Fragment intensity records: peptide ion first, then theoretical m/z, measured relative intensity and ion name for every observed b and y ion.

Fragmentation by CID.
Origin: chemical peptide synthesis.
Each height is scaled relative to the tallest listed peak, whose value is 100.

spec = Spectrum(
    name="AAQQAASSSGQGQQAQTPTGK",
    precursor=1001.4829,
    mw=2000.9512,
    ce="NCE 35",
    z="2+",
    peaks=[(305.182,4,"y3"),(399.199,4,"b4"),(402.235,100,"y4"),(470.236,16,"b5"),(503.282,85,"y5"),(541.273,21,"b6"),(600.802,2,"y12++"),(628.305,19,"b7"),(631.341,34,"y6"),(644.318,2,"y13++"),(702.378,64,"y7"),(715.337,17,"b8"),(731.350,1,"y15++"),(766.869,7,"y16++"),(802.369,14,"b9"),(830.437,42,"y8"),(859.390,6,"b10"),(866.416,16,"y18++"),(930.446,30,"y19++"),(958.495,19,"y9"),(965.964,8,"y20++"),(987.449,19,"b11"),(1015.517,70,"y10"),(1044.470,13,"b12"),(1143.575,20,"y11"),(1172.529,25,"b13"),(1200.597,80,"y12"),(1287.629,61,"y13"),(1300.588,31,"b14"),(1371.625,31,"b15"),(1374.661,56,"y14"),(1461.693,69,"y15"),(1499.683,66,"b16"),(1532.730,44,"y16"),(1600.731,95,"b17"),(1603.767,18,"y17"),(1798.831,8,"b19"),(1855.853,3,"b20")]
)

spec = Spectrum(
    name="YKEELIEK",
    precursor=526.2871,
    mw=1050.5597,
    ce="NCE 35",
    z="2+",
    peaks=[(275.629,4,"b4++"),(276.155,4,"y2"),(292.166,15,"b2"),(389.239,4,"y3"),(421.208,6,"b3"),(444.755,21,"y7++"),(502.324,7,"y4"),(550.251,2,"b4"),(631.366,13,"y5"),(663.335,3,"b5"),(760.409,100,"y6"),(776.419,7,"b6"),(888.504,5,"y7"),(905.461,8,"b7")]
)

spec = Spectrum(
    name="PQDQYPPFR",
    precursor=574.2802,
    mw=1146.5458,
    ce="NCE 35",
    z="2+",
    peaks=[(175.119,2,"y1"),(226.119,15,"b2"),(341.146,19,"b3"),(419.240,10,"y3"),(469.204,12,"b4"),(516.293,100,"y4"),(525.754,4,"y8++"),(632.267,30,"b5"),(679.356,20,"y5"),(729.320,4,"b6"),(807.415,16,"y6"),(922.442,52,"y7"),(973.441,5,"b8"),(1050.500,5,"y8")]
)

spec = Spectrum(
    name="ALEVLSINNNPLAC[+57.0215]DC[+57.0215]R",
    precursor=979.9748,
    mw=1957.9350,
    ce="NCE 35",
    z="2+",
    peaks=[(314.171,3,"b3"),(335.150,17,"y2"),(413.239,8,"b4"),(450.177,18,"y3"),(526.324,15,"b5"),(610.207,75,"y4"),(613.356,8,"b6"),(681.244,60,"y5"),(726.440,9,"b7"),(773.859,9,"y13++"),(794.328,4,"y6"),(823.393,25,"y14++"),(840.483,7,"b8"),(887.914,7,"y15++"),(891.381,100,"y7"),(954.525,23,"b9"),(1005.424,49,"y8"),(1068.568,39,"b10"),(1119.467,30,"y9"),(1165.621,4,"b11"),(1233.510,88,"y10"),(1278.705,20,"b12"),(1346.594,16,"y11"),(1349.742,23,"b13"),(1433.626,41,"y12"),(1509.773,9,"b14"),(1546.710,11,"y13"),(1624.800,7,"b15"),(1784.831,3,"b16")]
)

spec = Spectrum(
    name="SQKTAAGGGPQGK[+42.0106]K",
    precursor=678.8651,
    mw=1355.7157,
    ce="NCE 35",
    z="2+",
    peaks=[(216.098,12,"b2"),(317.218,6,"y2"),(322.672,2,"b7++"),(344.193,11,"b3"),(351.182,1,"b8++"),(357.201,1,"y7++"),(374.240,13,"y3"),(421.230,2,"y9++"),(428.220,2,"b10++"),(445.241,21,"b4"),(492.249,3,"b11++"),(502.298,4,"y4"),(507.272,4,"y11++"),(516.278,22,"b5"),(571.320,100,"y12++"),(587.315,46,"b6"),(599.351,15,"y5"),(605.812,14,"b13++"),(635.349,7,"y13++"),(644.336,10,"b7"),(656.373,33,"y6"),(701.358,6,"b8"),(713.394,26,"y7"),(758.379,5,"b9"),(770.416,100,"y8"),(841.453,73,"y9"),(912.490,64,"y10"),(983.490,15,"b11"),(1013.537,98,"y11"),(1040.512,5,"b12"),(1141.632,16,"y12"),(1210.617,19,"b13")]
)

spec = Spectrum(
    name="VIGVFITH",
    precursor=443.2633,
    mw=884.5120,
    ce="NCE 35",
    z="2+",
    peaks=[(156.077,4,"y1"),(213.160,30,"b2"),(257.124,2,"y2"),(270.181,4,"b3"),(369.250,16,"b4"),(370.208,6,"y3"),(393.729,3,"y7++"),(516.318,2,"b5"),(517.277,27,"y4"),(616.345,3,"y5"),(673.367,100,"y6"),(730.450,2,"b7"),(786.451,2,"y7")]
)

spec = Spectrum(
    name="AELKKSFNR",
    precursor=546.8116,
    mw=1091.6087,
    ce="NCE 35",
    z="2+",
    peaks=[(175.119,4,"y1"),(201.087,14,"b2"),(289.162,2,"y2"),(314.171,7,"b3"),(326.182,3,"y5++"),(390.230,18,"y6++"),(436.230,7,"y3"),(442.266,3,"b4"),(446.772,100,"y7++"),(511.293,8,"y8++"),(523.262,63,"y4"),(570.361,6,"b5"),(651.357,82,"y5"),(657.393,2,"b6"),(779.452,14,"y6"),(892.536,7,"y7"),(918.504,2,"b8")]
)

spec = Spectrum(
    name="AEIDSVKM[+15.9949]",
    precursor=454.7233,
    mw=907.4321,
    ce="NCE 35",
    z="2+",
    peaks=[(166.053,9,"y1"),(201.087,55,"b2"),(294.148,10,"y2"),(314.171,14,"b3"),(354.683,20,"y6++"),(393.217,7,"y3"),(419.205,4,"y7++"),(429.198,8,"b4"),(480.249,17,"y4"),(516.230,3,"b5"),(595.276,61,"y5"),(615.298,10,"b6"),(708.360,100,"y6"),(743.393,7,"b7")]
)

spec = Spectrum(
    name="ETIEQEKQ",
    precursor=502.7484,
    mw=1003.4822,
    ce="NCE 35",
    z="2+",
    peaks=[(147.076,9,"y1"),(231.098,15,"b2"),(275.171,9,"y2"),(331.161,6,"y5++"),(344.182,3,"b3"),(387.703,42,"y6++"),(404.214,12,"y3"),(429.714,12,"b7++"),(438.227,12,"y7++"),(473.224,33,"b4"),(532.273,79,"y4"),(661.315,100,"y5"),(730.325,9,"b6"),(774.399,36,"y6"),(858.420,21,"b7")]
)

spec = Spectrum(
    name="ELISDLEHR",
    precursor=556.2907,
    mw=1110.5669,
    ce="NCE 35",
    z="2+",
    peaks=[(175.119,12,"y1"),(243.134,30,"b2"),(277.656,4,"y4++"),(312.178,24,"y2"),(335.169,4,"y5++"),(356.218,8,"b3"),(378.685,17,"y6++"),(435.227,62,"y7++"),(441.220,46,"y3"),(443.250,5,"b4"),(469.235,1,"b8++"),(491.769,14,"y8++"),(669.331,30,"y5"),(671.361,4,"b6"),(756.363,100,"y6"),(800.404,4,"b7"),(869.448,42,"y7"),(937.463,9,"b8")]
)

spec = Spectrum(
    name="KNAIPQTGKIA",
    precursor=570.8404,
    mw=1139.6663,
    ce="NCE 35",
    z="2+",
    peaks=[(203.139,3,"y2"),(243.145,6,"b2"),(314.182,2,"b3"),(331.234,3,"y3"),(357.711,2,"y7++"),(388.255,2,"y4"),(405.727,1,"b8++"),(427.266,34,"b4"),(469.775,9,"b9++"),(489.303,4,"y5"),(506.793,7,"y10++"),(524.319,3,"b5"),(526.317,100,"b10++"),(617.362,2,"y6"),(652.378,5,"b6"),(714.414,80,"y7"),(753.425,4,"b7"),(810.447,8,"b8"),(827.499,5,"y8"),(898.536,12,"y9"),(938.542,13,"b9"),(1012.579,20,"y10")]
)

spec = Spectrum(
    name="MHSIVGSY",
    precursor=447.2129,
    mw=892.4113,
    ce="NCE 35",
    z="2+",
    peaks=[(182.081,80,"y1"),(269.113,26,"y2"),(326.135,14,"y3"),(356.676,10,"b7++"),(381.693,1,"y7++"),(425.203,16,"y4"),(469.223,5,"b4"),(568.291,25,"b5"),(625.313,31,"b6"),(712.345,100,"b7"),(762.378,2,"y7")]
)

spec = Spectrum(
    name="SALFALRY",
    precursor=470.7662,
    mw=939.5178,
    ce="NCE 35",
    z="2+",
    peaks=[(159.076,14,"b2"),(182.081,31,"y1"),(272.160,42,"b3"),(335.190,1,"y5++"),(338.182,17,"y2"),(380.229,36,"b7++"),(391.732,69,"y6++"),(419.229,35,"b4"),(427.250,2,"y7++"),(451.266,41,"y3"),(490.266,22,"b5"),(522.303,81,"y4"),(603.350,9,"b6"),(669.372,100,"y5"),(759.451,73,"b7"),(782.456,39,"y6")]
)